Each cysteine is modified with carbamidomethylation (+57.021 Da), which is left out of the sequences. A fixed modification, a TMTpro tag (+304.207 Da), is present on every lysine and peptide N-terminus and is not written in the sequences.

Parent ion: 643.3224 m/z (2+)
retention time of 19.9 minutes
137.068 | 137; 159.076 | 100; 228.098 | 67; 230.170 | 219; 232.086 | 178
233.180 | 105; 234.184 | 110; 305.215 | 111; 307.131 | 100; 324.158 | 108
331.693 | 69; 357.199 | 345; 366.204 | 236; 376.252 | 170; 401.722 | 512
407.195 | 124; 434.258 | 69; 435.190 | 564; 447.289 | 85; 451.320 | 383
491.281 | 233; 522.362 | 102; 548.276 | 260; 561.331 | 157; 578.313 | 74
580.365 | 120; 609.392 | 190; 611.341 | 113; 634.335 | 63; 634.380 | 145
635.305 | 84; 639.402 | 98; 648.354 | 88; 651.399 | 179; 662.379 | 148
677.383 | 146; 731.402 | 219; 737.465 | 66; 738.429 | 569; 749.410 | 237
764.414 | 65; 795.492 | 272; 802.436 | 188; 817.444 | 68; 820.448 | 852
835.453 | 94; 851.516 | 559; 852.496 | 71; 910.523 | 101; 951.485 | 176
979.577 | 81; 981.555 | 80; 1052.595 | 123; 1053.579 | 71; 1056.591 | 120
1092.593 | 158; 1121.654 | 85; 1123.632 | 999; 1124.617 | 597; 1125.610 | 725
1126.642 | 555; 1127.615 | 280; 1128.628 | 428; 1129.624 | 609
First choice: AANTSAMSSAA (prob. 99%)
Mods: only the fixed ones
Chemical formula: C45[13C]7H89N13[15N]2O20S
Monoisotopic mass: 1284.6305 Da
Error: -0.2 ppm
Share of listed intensity explained: 17%
Bonds covered: 7 of 10
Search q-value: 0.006
Observed mass: 1284.630 Da
Order taken from the database: S8-A11
Fragment matches:
b6 820.448
b5 749.410
b5-18 731.402
b6-18 802.436
b7 951.485
b1 376.252
b3 561.331
b4 662.379
a4 634.380
tag ion 305.215
b2 447.289

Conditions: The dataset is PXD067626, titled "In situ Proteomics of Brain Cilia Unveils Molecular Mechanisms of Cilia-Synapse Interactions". The sample under study is from Mus musculus. The sample: extract: streptavidin-enriched biotinylated proteins; fraction: fraction 4. For digestion, trypsin was used. Ions fragmented via HCD.